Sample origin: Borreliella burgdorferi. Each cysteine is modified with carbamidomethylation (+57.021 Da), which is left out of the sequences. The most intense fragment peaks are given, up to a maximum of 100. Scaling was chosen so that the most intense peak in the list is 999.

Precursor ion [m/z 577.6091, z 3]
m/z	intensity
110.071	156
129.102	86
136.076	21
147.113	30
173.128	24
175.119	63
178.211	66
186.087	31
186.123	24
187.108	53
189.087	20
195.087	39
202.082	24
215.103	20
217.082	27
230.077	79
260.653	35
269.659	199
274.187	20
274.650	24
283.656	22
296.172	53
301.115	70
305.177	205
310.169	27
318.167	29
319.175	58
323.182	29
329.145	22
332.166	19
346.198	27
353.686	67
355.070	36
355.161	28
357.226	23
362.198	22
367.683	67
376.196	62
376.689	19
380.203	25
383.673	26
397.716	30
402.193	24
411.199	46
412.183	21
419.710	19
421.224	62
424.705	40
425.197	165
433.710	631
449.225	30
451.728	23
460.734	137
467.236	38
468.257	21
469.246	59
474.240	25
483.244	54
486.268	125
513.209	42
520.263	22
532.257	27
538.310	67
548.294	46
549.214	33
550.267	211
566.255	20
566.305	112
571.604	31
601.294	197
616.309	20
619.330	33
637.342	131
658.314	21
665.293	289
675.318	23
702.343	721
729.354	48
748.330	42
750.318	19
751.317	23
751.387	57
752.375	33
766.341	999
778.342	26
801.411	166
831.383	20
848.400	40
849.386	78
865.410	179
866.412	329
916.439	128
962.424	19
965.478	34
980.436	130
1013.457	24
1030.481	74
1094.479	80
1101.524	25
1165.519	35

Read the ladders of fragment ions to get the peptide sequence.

Precursor m/z = 577.6091, charge = 3+, neutral mass = 1729.805 Da.

The y ladder begins at 19.018 (water plus a proton) and is read from the C-terminus:
y1 175.119: +156.101 = R
y2 274.187: +99.068 = V
y3 421.224: +147.037 = M(+15.99)
y4 550.267: +129.043 = E
y5 665.293: +115.026 = D
y6 766.341: +101.048 = T
y7 865.410: +99.069 = V
y8 980.436: +115.026 = D
y9 1094.479: +114.043 = N
y10 1165.519: +71.040 = A
End of the y ladder to MH+: 565.29 = residues left unassigned

We read the b series from the N-terminus, starting from a proton (1.007):
b2 195.087: +194.080 = possibly G + H
b3 323.182: +128.095 = K
b4 380.203: +57.021 = G
b5 467.236: +87.033 = S
b6 566.305: +99.069 = V
b7 637.342: +71.037 = A
b8 751.387: +114.045 = N
b9 866.412: +115.025 = D
b10 965.478: +99.066 = V

Putting the steps together: {194.080}KGSVANDVTDEM(ox)VR. This is not a full sequence.

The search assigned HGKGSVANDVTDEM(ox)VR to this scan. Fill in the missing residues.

The gap of 194.080 is HG, calculated 194.080.
Whole peptide: calculated 1729.805 Da, measured 1729.805.

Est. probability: 99%
Marked peaks: imm(H) = 110.07 | y1 = 175.12 | int. AN = 186.09 | int. GK = 186.12 | int. SV = 187.11 | int. TD-CO = 189.09 | b2 = 195.09 | int. ND-CO = 202.08 | int. DV = 215.10 | int. TD = 217.08 | int. ND = 230.08 | y2 = 274.19 | b6-H2O²⁺ = 274.65 | b6²⁺ = 283.66 | int. AND = 301.12 | b7-H2O²⁺ = 310.17 | b7²⁺ = 319.18 | b3 = 323.18 | int. NDV = 329.15 | y3-CH4SO = 357.23 | b4-H2O = 362.20 | b8-NH3²⁺ = 367.68 | b8²⁺ = 376.20 | b4 = 380.20 | y6²⁺ = 383.67 | y3 = 421.22 | b9-H2O²⁺ = 424.71 | b9-NH3²⁺ = 425.20 | b9²⁺ = 433.71 | b5-H2O = 449.23 | b5 = 467.24 | b10-H2O²⁺ = 474.24 | b10²⁺ = 483.24 | y4-CH4SO = 486.27 | y4-H2O = 532.26 | a6 = 538.31 | b6-H2O = 548.29 | y4 = 550.27 | b6 = 566.31 | precursor-H2O³⁺ = 571.60 | y5-CH4SO = 601.29 | b7-H2O = 619.33 | b7 = 637.34 | y5 = 665.29 | y6-CH4SO = 702.34 | y6-H2O = 748.33 | b8 = 751.39 | y6 = 766.34 | y7-CH4SO = 801.41 | b9-H2O = 848.40 | b9-NH3 = 849.39 | y7 = 865.41 | b9 = 866.41 | y8-CH4SO = 916.44 | y8-H2O = 962.42 | b10 = 965.48 | y8 = 980.44 | y9-CH4SO = 1030.48 | y9 = 1094.48 | y10-CH4SO = 1101.52 | y10 = 1165.52